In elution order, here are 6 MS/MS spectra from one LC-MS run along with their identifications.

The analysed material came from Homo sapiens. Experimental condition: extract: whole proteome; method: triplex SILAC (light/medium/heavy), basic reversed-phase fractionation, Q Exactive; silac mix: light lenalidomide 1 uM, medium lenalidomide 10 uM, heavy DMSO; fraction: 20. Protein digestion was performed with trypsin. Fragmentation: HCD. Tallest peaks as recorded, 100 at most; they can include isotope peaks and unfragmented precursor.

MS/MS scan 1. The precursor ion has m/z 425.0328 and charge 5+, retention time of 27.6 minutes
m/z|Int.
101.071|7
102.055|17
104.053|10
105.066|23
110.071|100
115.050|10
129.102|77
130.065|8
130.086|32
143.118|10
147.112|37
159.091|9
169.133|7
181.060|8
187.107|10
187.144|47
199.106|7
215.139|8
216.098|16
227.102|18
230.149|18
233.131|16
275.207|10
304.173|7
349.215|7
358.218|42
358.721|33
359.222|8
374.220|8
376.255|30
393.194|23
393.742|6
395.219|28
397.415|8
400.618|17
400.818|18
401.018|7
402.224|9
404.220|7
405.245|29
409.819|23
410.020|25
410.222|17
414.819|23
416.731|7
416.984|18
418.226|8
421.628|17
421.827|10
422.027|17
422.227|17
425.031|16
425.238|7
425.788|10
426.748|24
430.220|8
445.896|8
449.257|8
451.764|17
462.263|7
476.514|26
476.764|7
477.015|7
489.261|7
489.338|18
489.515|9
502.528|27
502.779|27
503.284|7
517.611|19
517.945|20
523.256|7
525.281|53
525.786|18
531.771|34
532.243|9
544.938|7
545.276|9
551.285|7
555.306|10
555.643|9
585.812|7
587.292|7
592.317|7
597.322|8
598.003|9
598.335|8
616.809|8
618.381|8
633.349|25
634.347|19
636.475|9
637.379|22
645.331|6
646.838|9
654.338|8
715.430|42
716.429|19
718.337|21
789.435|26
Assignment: NSQKIDRLDGAHAPELTKK (prob. 0.99)
Mods: none | Bonds covered: 12 of 18
Ion assignments: 110.071 = H immonium, 129.102 = y_1-18, 358.218 = y_6^2, 715.430 = y_6, 147.112 = y_1, 358.721 = y_6^2 M+1, 130.086 = y_1-17, 376.255 = y_3, 517.945 = y_14^3 M+1, 716.429 = y_6 M+1, 517.611 = y_14^3, 489.338 = y_4, 102.055 = E immonium, 422.227 = prec-17^5 M+3, 422.027 = prec-17^5 M+2, 421.628 = prec-17^5, 425.031 = prec^5, 275.207 = y_2, 421.827 = prec-17^5 M+1, 555.306 = y_15^3, 598.003 = y_16^3, 402.224 = y_18^5, 555.643 = y_15^3 M+1, 545.276 = b_15^3 M+1, 618.381 = y_5, 598.335 = y_16^3 M+1, 359.222 = y_6^2 M+2, 445.896 = b_12^3, 349.215 = y_6-18^2, 544.938 = b_15^3, 462.263 = y_8^2, 101.071 = Q immonium, 393.742 = y_7^2

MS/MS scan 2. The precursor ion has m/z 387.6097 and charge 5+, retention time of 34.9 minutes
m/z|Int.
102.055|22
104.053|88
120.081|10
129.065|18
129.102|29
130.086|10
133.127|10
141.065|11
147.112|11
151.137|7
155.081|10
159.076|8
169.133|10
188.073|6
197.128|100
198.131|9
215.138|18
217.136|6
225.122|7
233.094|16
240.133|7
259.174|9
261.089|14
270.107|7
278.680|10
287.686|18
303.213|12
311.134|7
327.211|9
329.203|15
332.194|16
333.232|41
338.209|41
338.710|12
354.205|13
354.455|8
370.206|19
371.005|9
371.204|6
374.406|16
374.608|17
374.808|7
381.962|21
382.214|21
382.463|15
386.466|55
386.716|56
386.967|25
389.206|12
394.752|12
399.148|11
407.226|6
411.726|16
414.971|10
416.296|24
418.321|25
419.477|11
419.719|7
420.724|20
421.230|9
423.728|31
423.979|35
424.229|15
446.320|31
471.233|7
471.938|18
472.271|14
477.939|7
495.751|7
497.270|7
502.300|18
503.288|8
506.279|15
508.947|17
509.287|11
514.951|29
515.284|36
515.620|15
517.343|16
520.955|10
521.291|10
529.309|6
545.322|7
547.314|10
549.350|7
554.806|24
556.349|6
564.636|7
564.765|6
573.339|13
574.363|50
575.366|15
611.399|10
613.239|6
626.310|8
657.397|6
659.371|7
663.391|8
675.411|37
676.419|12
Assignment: ELMEEKKEEITGTLRK (prob. 0.99)
Mods: none | Bonds covered: 10 of 15
Ion assignments: 104.053 = M immonium, 574.363 = y_5, 338.209 = y_6^2, 675.411 = y_6, 515.284 = y_9-17^2, 129.102 = y_1-18, 416.296 = y_3, 102.055 = a_1, 215.138 = a_2, 287.686 = y_5^2, 517.343 = y_4, 575.366 = y_5 M+1, 329.203 = y_6-18^2, 338.710 = y_6^2 M+1, 303.213 = y_2, 676.419 = y_6 M+1, 394.752 = y_7^2, 147.112 = y_1, 278.680 = y_5-18^2, 520.955 = y_13^3, 521.291 = y_13^3 M+1, 130.086 = y_1-17, 259.174 = y_4^2, 564.636 = y_14^3, 477.939 = y_12^3, 225.122 = b_2-18, 657.397 = y_6-18, 556.349 = y_5-18, 564.765 = b_9-18^2

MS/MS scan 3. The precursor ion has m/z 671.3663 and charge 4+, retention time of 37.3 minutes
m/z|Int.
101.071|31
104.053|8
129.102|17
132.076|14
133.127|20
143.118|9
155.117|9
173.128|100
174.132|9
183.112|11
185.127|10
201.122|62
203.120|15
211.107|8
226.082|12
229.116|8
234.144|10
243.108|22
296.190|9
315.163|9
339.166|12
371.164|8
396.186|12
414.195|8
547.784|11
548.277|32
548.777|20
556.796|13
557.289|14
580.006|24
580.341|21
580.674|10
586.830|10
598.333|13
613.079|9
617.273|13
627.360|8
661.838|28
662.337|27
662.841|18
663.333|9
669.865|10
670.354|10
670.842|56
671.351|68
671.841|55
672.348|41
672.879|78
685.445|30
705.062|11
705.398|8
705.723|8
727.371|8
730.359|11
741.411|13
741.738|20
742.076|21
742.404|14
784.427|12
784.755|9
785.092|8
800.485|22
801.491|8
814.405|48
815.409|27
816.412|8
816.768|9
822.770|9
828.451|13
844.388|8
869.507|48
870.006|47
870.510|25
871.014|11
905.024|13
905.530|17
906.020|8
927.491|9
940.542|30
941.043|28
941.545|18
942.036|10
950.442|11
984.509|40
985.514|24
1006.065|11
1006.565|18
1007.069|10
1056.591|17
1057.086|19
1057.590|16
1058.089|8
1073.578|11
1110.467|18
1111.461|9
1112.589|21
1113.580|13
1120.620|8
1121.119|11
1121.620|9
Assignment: TVNQQTMAAPVVKEEKQPEKVISK (prob. 0.99)
Mods: none | Bonds covered: 10 of 23
Ion assignments: 173.128 = a_2, 201.122 = b_2, 869.507 = y_15^2, 870.006 = y_15^2 M+1, 101.071 = Q immonium, 940.542 = y_17^2, 941.043 = y_17^2 M+1, 870.510 = y_15^2 M+2, 580.006 = y_15^3, 800.485 = y_7, 580.341 = y_15^3 M+1, 1057.086 = y_19^2 M+1, 941.545 = y_17^2 M+2, 1006.565 = y_18^2 M+1, 1056.591 = y_19^2, 129.102 = y_1-18, 905.530 = y_16^2 M+1, 1057.590 = y_19^2 M+2, 905.024 = y_16^2, 1006.065 = y_18^2, 1121.119 = y_20^2 M+1, 871.014 = y_15^2 M+3, 183.112 = b_2-18, 234.144 = y_2, 1007.069 = y_18^2 M+2, 580.674 = y_15^3 M+2, 174.132 = a_2 M+1, 1121.620 = y_20^2 M+2, 315.163 = b_3, 1120.620 = y_20^2, 1058.089 = y_19^2 M+3, 801.491 = y_7 M+1, 371.164 = internal-NQQ, 104.053 = M immonium, 627.360 = y_17^3

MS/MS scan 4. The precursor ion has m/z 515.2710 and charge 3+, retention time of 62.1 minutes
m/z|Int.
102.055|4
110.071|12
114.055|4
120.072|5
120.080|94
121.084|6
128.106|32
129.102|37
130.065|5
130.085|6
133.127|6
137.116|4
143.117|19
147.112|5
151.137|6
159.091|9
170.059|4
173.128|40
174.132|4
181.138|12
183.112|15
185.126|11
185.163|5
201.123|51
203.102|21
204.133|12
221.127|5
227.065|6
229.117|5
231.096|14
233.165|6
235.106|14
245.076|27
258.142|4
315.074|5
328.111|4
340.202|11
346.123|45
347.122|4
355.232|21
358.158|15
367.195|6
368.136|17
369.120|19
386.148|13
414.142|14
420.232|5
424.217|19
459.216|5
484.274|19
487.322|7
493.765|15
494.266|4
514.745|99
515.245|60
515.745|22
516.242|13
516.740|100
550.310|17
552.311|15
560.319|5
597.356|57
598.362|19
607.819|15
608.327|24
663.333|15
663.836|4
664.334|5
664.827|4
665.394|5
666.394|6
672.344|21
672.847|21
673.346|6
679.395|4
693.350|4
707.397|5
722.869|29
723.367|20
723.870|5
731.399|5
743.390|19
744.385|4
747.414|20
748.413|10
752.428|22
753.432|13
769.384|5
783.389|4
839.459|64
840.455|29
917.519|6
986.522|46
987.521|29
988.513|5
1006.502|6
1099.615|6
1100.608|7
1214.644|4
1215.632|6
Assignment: VTEDLFSSLKGYGK (prob. 0.99)
Mods: none | Bonds covered: 13 of 13
Ion assignments: 120.080 = F immonium, 839.459 = y_8, 201.123 = b_2, 986.522 = y_9, 346.123 = internal-TED, 173.128 = a_2, 129.102 = y_1-18, 722.869 = y_13^2, 840.455 = y_8 M+1, 987.521 = y_9 M+1, 245.076 = internal-ED, 752.428 = y_7, 203.102 = internal-TE-28, 672.344 = y_12^2, 672.847 = y_12^2 M+1, 723.367 = y_13^2 M+1, 424.217 = y_4, 550.310 = y_10^2, 607.819 = y_11^2, 493.765 = y_9^2, 552.311 = y_5, 183.112 = b_2-18, 663.333 = y_12-18^2, 358.158 = internal-EDL, 231.096 = internal-TE, 235.106 = internal-FS, 753.432 = y_7 M+1, 204.133 = y_2, 367.195 = y_3, 673.346 = y_12^2 M+2, 121.084 = F immonium M+1, 1099.615 = y_10, 130.085 = y_1-17, 227.065 = internal-ED-18, 723.870 = y_13^2 M+2, 664.334 = y_12-18^2 M+2, 665.394 = y_6, 420.232 = y_8^2, 147.112 = y_1, 229.117 = internal-DL, 102.055 = E immonium, 494.266 = y_9^2 M+1, 174.132 = a_2 M+1, 1214.644 = y_11, 663.836 = y_12-18^2 M+1, 328.111 = internal-TED-18

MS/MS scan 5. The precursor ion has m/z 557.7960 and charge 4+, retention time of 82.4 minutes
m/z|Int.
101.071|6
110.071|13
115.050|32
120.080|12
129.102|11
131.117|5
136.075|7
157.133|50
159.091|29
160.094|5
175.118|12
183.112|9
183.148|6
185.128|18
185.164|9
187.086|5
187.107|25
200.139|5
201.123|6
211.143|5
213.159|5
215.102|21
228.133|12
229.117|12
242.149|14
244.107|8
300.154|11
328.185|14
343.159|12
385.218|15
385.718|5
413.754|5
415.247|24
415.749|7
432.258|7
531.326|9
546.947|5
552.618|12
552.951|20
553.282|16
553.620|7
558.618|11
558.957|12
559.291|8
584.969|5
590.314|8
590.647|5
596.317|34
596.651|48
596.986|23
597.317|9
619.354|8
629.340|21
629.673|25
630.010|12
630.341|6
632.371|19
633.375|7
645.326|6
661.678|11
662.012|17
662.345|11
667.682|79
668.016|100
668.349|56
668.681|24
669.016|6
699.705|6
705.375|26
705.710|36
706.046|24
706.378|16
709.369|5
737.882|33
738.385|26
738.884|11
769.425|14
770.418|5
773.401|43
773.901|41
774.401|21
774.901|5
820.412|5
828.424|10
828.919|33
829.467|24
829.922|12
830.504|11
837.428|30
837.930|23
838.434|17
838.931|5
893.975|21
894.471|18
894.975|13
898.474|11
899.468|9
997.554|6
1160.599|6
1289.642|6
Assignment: [Carbamyl]-ALDVIQAGKEYVEHTVKER (prob. 0.99)
Mods: carbamylation on the N-terminus | Bonds covered: 16 of 18
Ion assignments: 668.016 = y_17^3 M+1, 667.682 = y_17^3, 668.349 = y_17^3 M+2, 596.651 = y_15^3 M+1, 773.401 = y_13^2, 773.901 = y_13^2 M+1, 705.710 = y_18^3 M+1, 596.317 = y_15^3, 737.882 = y_12^2, 828.919 = y_14-17^2, 115.050 = b_1, 837.428 = y_14^2, 738.385 = y_12^2 M+1, 705.375 = y_18^3, 187.107 = internal-DV-28, 629.673 = y_16^3 M+1, 668.681 = y_17^3 M+3, 706.046 = y_18^3 M+2, 837.930 = y_14^2 M+1, 596.986 = y_15^3 M+2, 893.975 = y_15^2, 774.401 = y_13^2 M+2, 629.340 = y_16^3, 215.102 = internal-DV, 632.371 = y_5, 894.471 = y_15^2 M+1, 838.434 = y_14^2 M+2, 706.378 = y_18^3 M+3, 385.218 = y_6^2, 328.185 = internal-LDV, 769.425 = y_6, 242.149 = internal-IQ, 894.975 = y_15^2 M+2, 110.071 = H immonium, 229.117 = internal-LD, 175.118 = y_1, 630.010 = y_16^3 M+2, 228.133 = b_2, 343.159 = b_3, 738.884 = y_12^2 M+2, 898.474 = y_7, 828.424 = y_14-18^2, 183.112 = internal-TV-18, 531.326 = y_4, 185.164 = internal-VI-28, 597.317 = y_15^3 M+3, 633.375 = y_5 M+1, 136.075 = Y immonium, 432.258 = y_3, 1160.599 = y_9, 630.341 = y_16^3 M+3, 645.326 = y_10^2, 101.071 = Q immonium, 201.123 = internal-TV, 1289.642 = y_10, 838.931 = y_14^2 M+3, 774.901 = y_13^2 M+3, 200.139 = a_2, 385.718 = y_6^2 M+1, 213.159 = internal-VI, 709.369 = y_11^2

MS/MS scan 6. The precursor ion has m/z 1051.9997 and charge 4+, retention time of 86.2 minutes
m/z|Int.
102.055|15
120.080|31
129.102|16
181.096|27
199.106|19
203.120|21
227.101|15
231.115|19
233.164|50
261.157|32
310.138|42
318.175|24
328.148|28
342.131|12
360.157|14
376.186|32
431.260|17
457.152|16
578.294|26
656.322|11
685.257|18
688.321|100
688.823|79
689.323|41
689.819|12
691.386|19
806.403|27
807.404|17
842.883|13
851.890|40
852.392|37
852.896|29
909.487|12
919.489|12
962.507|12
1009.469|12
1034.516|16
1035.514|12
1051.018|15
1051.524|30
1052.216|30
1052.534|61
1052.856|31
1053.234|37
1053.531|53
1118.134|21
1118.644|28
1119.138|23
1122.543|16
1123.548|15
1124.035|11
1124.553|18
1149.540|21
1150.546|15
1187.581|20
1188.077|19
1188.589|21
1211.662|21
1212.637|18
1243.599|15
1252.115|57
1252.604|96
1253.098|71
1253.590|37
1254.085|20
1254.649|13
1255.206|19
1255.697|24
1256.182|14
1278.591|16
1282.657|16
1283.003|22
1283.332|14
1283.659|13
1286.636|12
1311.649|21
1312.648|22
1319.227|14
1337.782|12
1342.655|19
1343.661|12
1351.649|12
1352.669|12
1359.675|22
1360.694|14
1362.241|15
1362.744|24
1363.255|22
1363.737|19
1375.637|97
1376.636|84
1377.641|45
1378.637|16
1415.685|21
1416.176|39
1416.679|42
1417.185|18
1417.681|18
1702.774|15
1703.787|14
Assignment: IFDIDEAEEGVKDLKIESDVQEPTEPEDDLDIM[Oxidation]LGNK (prob. 0.90)
Mods: oxidation on M33 | Bonds covered: 14 of 36
Ion assignments: 688.321 = y_12^2, 1375.637 = y_12, 1376.636 = y_12 M+1, 688.823 = y_12^2 M+1, 1252.115 = b_22^2, 233.164 = a_2, 1377.641 = y_12 M+2, 1416.679 = b_25^2 M+2, 310.138 = internal-EPT-18, 689.323 = y_12^2 M+2, 851.890 = y_15^2, 1416.176 = b_25^2 M+1, 852.392 = y_15^2 M+1, 261.157 = b_2, 376.186 = b_3, 120.080 = F immonium, 852.896 = y_15^2 M+2, 328.148 = internal-EPT, 181.096 = internal-PT-18, 806.403 = y_7, 578.294 = y_5, 318.175 = y_3, 1188.589 = b_21^2 M+2, 1415.685 = b_25^2, 1149.540 = y_10, 1187.581 = b_21^2, 1188.077 = b_21^2 M+1, 199.106 = internal-PT, 691.386 = y_6, 1417.185 = b_25^2 M+3, 807.404 = y_7 M+1, 431.260 = y_4, 1378.637 = y_12 M+3, 129.102 = y_1-18, 457.152 = internal-PEDD, 1034.516 = y_9, 1278.591 = y_11, 1150.546 = y_10 M+1, 1702.774 = y_15, 227.101 = internal-EP, 1243.599 = b_22-17^2, 102.055 = E immonium, 1703.787 = y_15 M+1, 842.883 = y_15-18^2, 689.819 = y_12^2 M+3, 919.489 = y_8, 342.131 = internal-PED, 1035.514 = y_9 M+1, 656.322 = y_12-64^2